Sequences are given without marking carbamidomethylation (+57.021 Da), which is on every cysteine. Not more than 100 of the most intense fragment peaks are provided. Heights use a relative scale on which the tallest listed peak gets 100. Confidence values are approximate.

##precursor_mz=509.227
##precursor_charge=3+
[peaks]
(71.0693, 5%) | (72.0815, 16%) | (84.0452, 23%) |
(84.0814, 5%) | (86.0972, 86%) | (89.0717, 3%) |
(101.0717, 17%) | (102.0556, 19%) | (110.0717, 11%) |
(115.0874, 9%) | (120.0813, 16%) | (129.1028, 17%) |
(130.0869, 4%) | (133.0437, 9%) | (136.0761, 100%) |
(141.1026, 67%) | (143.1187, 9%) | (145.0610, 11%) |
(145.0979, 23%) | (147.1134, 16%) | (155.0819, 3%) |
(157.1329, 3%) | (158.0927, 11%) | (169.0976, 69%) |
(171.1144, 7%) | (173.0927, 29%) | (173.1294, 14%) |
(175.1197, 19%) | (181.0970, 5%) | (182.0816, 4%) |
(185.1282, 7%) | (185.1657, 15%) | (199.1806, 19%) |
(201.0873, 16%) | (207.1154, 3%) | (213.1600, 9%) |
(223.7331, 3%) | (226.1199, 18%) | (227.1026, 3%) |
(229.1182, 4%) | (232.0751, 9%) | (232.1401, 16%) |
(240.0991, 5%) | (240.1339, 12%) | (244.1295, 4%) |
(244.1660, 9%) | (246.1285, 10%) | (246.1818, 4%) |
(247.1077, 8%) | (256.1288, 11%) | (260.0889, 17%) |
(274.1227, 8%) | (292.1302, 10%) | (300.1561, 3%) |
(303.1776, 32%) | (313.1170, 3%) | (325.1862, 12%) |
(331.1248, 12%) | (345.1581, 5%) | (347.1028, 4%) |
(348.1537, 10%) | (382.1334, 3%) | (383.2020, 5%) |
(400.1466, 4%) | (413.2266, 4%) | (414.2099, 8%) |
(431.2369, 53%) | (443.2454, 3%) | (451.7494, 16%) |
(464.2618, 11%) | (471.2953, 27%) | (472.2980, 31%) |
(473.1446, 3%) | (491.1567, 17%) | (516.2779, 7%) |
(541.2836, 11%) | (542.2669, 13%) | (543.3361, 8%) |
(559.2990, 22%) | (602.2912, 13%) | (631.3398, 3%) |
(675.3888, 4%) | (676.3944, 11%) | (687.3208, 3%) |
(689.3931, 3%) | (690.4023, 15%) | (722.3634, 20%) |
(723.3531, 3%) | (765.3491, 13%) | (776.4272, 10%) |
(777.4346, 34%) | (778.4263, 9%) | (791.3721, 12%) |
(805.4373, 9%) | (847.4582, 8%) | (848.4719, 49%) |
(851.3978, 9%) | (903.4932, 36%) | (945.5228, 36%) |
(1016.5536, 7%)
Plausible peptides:
1. SGDACIAEYQQAGR [0.99]
PTMs: only the fixed ones
Calculated monoisotopic mass: 1524.6627 Da
Explained intensity: 36%
Bonds covered: 11 of 13
Species: Escherichia coli
Identified fragments: y1 (175.1197), y2 (232.1401), y3 (303.1776), y4 (431.2369), y5 (559.2990), y6 (722.3634), y7 (851.3978), b2 (145.0610), b3 (260.0889), b4 (331.1248), b5 (491.1567), y1-NH3 (158.0927), y4-H2O (413.2266), y4-NH3 (414.2099), y5-NH3 (542.2669), b4-H2O (313.1170), b5-H2O (473.1446), int ACI (345.1581), int DAC (347.1028), Imm-E-H2O (84.0452), Imm-L/I (86.0972), Imm-Q (101.0717), Imm-E (102.0556), Imm-C(cam) (133.0437), Imm-Y (136.0761)

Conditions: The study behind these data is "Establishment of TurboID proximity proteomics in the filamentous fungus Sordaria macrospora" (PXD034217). Species sampled: Sordaria macrospora. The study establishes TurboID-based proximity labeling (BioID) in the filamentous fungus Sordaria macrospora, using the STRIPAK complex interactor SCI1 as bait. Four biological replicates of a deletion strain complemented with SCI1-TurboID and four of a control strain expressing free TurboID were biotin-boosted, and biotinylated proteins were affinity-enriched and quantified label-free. The sample was digested using trypsin. The instrument in this experiment was Q Exactive HF. Multiply charged fragments may be listed at their singly charged m/z, since the data were charge-deconvoluted.